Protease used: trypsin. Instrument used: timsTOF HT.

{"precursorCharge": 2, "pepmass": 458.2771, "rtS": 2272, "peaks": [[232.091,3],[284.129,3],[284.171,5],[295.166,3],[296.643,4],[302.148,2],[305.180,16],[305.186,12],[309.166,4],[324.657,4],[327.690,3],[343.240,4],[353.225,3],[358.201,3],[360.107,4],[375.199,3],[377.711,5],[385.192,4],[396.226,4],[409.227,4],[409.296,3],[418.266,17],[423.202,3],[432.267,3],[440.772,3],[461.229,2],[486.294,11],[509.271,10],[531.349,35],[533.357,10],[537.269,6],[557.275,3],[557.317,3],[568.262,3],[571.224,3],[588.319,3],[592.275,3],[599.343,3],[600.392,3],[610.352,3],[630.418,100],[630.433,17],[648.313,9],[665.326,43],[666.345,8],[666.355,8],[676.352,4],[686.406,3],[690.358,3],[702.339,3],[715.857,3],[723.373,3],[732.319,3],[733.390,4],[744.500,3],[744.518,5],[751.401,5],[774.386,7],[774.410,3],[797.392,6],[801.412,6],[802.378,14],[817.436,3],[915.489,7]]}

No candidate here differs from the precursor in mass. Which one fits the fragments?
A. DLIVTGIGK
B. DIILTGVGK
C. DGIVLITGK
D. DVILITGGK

Option C: DGIVLITGK. Matches among the b and y ions: 1 for A, 0 for B, 4 for C and 0 for D.

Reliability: 98%
Peak identities: 305.18 y3; 418.27 y4; 531.35 y5; 630.42 y6